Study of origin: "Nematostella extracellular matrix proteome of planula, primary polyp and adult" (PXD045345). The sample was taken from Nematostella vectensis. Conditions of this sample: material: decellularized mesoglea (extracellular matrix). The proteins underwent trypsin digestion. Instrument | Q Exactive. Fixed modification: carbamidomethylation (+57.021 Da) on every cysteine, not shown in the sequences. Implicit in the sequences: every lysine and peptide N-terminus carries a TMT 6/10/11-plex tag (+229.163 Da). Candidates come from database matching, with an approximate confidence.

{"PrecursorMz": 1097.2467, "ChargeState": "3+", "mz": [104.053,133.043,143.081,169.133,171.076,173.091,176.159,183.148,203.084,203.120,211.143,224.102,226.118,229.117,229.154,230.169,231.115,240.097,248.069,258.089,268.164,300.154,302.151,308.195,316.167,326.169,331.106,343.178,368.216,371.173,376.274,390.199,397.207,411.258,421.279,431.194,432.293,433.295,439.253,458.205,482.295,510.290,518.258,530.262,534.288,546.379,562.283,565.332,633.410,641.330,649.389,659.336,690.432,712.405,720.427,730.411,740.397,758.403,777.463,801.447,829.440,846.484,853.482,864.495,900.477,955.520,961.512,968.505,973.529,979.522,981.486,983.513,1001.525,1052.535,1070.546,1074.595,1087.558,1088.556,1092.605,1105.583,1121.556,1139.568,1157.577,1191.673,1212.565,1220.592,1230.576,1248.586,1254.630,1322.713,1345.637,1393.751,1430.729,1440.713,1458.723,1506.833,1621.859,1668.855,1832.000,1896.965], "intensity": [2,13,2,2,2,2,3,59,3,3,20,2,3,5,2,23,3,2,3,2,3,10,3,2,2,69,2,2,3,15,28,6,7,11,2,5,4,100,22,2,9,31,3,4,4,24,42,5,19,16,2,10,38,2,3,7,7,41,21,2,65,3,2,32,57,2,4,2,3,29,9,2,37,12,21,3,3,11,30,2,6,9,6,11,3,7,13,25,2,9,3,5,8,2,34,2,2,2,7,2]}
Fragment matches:
104.053  immonium M
133.043  immonium C(cam)
143.081  int. AA
173.091  int. TA
183.148  int. PI-CO
203.084  int. AM
203.120  int. MV-CO
211.143  int. PI
229.117  int. ID
230.169  whole tag
231.115  int. MV
248.069  int. SC
258.089  int. CP
268.164  int. APV
300.154  int. DLA
302.151  int. AMV
308.195  int. PIP
316.167  int. LAM
326.169  int. PID
371.173  int. CPI
376.274  y1+
390.199  b1+
421.279  int. PIPI
431.194  int. DLAM
433.295  y2+
439.253  int. IPID
458.205  int. SCPI
510.290  int. PIDLA
534.288  a3+
546.379  y3+
562.283  b3+
633.410  y4+
641.330  b4-H2O+
649.389  int. PIPIDL
659.336  b4+
690.432  y5+
730.411  a5+
740.397  b5-H2O+
758.403  b5+
777.463  y6+
801.447  a6+
829.440  b6+
846.484  y7-H2O+
864.495  y7+
900.477  b7+
961.512  y8-H2O+
973.529  a8+
979.522  y8+
983.513  b8-H2O+
1001.525  b8+
1070.546  b9-H2O+
1074.595  y9-H2O+
1088.556  b9+
1092.605  y9+
1191.673  y10+
1220.592  a10+
1230.576  b10-H2O+
1248.586  b10+
1322.713  y11+
1345.637  b11+
1393.751  y12+
1430.729  a12+
1440.713  b12-H2O+
1458.723  b12+
1506.833  y13+
1621.859  y14+
1668.855  b14+
1832.000  y16+
1896.965  b16+
Peptide matches:
1. CTAPVAATSCPIPIDLAMVLDSSGSIGK (prob. 99%)
Molecular formula: C136[13C]8H243N33[15N]2O45S3
Intensity explained: 89%
Cleavages seen: 25 of 27
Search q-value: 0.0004
Protein: Uncharacterized protein (NEMVEDRAFT_v1g207295, A7S5X4)
Neutral mass: 3288.718 Da